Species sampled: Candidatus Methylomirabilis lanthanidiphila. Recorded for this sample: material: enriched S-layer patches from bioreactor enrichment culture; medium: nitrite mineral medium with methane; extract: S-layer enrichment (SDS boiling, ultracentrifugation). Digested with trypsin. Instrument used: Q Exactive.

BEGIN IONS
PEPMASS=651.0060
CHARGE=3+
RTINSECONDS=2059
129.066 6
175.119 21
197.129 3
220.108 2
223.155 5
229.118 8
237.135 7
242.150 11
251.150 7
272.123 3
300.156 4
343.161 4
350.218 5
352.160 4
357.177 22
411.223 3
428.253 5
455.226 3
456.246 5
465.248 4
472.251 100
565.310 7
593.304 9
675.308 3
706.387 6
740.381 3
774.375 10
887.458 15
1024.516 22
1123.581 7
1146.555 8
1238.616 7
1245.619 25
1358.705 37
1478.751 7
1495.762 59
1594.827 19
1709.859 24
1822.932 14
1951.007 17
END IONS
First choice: GALDVHLVTNSTRDPAER 99%
Formula: C81H135N27O29
Theoretical neutral mass: 1949.9919 Da
Precursor error: +2.2 ppm
Bonds covered: 9 of 17
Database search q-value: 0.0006
Protein match: Uncharacterized protein (MELA_02082, A0A564ZLG0)
Position in protein: 180-197
Protein's organism: Candidatus Methylomirabilis
Observed mass: 1949.996 Da
Order taken from the database: G1-A2, T9-D14, P15-E17
Peak identities: y1 +R (175.119), y4 +PAE (472.251), y10 (1146.555), y11 +V (1245.619), y12 +L (1358.705), y13 +H (1495.762), y14 +V (1594.827), y15 +D (1709.859), y16 +L (1822.932), b2 +GA (129.066), b3 +L (242.150), b4 +D (357.177), b5 +V (456.246), b6 +H (593.304), b7 +L (706.387), b14^2 (740.381), y4-17 (455.226), a5 (428.253), a6 (565.310), p (1951.007), int. HL-28 (223.155), int. LD (229.118), int. VH (237.135), int. HL (251.150), int. ALD (300.156), int. VHL (350.218), int. DVH (352.160), int. LDVH (465.248)